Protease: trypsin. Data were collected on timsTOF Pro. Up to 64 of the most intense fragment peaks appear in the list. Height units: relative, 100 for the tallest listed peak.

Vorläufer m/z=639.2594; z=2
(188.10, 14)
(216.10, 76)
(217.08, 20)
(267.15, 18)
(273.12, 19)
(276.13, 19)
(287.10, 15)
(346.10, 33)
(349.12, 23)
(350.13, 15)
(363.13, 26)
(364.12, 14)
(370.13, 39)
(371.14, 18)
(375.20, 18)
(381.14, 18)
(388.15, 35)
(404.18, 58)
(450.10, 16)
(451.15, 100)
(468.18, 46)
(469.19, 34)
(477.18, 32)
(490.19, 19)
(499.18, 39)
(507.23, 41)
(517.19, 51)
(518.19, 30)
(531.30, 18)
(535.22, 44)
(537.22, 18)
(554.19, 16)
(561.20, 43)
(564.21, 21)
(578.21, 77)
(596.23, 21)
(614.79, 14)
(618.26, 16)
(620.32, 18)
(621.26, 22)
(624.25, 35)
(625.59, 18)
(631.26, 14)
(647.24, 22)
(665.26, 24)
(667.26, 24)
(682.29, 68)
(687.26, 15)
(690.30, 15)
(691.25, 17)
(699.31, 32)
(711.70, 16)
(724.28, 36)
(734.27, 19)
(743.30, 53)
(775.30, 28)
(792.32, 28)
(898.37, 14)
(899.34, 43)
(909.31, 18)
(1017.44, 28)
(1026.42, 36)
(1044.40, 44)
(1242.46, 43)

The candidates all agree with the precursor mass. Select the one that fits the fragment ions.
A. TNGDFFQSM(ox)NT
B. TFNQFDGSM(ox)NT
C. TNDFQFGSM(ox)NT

A, i.e. TNGDFFQSM(ox)NT.

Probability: 99%
Explained peaks:
188.10	a2
216.10	b2
217.08	y2-NH3
273.12	b3
287.10	int. NGD
349.12	int. SM(ox)N
363.13	y3-H2O
364.12	y3-NH3
370.13	b4-H2O
381.14	y3
388.15	b4
404.18	y4-CH4SO
451.15	y4-NH3
468.18	y4
477.18	int. QSM(ox)N
517.19	b5-H2O
518.19	b5-NH3
535.22	b5
578.21	y5-H2O
596.23	y5
665.26	b6-NH3
682.29	b6
743.30	y6
792.32	b7-H2O
1044.40	b9